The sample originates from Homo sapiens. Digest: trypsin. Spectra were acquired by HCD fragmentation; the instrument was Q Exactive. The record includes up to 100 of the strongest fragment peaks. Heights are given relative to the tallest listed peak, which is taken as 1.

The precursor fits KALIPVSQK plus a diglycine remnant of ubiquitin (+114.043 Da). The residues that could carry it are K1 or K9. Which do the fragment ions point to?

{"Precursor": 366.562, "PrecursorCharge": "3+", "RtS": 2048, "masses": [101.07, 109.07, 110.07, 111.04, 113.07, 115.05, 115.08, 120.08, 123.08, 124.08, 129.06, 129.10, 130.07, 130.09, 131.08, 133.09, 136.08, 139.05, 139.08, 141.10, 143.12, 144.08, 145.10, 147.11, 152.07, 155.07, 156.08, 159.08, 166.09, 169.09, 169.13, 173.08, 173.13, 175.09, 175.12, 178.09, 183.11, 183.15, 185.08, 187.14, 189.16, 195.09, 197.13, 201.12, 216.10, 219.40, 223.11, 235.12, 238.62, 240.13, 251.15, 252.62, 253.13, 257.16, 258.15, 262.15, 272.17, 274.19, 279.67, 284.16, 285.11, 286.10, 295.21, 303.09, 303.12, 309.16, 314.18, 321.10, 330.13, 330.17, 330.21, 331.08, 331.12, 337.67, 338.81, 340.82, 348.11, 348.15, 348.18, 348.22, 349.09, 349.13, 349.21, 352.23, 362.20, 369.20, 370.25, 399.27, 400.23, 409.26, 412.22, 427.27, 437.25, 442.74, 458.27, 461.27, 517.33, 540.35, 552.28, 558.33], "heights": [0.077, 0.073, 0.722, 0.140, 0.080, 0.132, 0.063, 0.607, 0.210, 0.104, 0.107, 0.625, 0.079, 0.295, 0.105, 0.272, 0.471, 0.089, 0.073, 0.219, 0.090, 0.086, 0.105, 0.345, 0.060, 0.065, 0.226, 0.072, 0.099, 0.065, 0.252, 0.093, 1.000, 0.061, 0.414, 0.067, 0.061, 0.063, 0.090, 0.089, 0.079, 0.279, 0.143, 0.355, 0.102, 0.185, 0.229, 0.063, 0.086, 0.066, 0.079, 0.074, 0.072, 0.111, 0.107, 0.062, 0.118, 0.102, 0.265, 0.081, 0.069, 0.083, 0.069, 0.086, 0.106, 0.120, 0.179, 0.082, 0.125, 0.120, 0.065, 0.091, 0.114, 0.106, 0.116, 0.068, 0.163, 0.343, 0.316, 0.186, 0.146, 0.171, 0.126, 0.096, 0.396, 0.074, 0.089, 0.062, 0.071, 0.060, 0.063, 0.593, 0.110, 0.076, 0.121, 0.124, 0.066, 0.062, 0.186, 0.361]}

Judged by y3+ at 362.20, b3+ at 427.27 and y5+ at 558.33, the fit is to K1 and not to K9. The modification is assigned to K1: K(+114.04)ALIPVSQK.

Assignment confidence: 99%
Fragment ions: 101.07 Q immonium | 129.10 y1-H2O+ | 130.09 y1-NH3+ | 147.11 y1+ | 257.16 y2-H2O+ | 258.15 y2-NH3+ | 279.67 y5++ | 314.18 b2+ | 362.20 y3+ | 399.27 a3+ | 409.26 b3-H2O+ | 427.27 b3+ | 461.27 y4+ | 540.35 b4+ | 558.33 y5+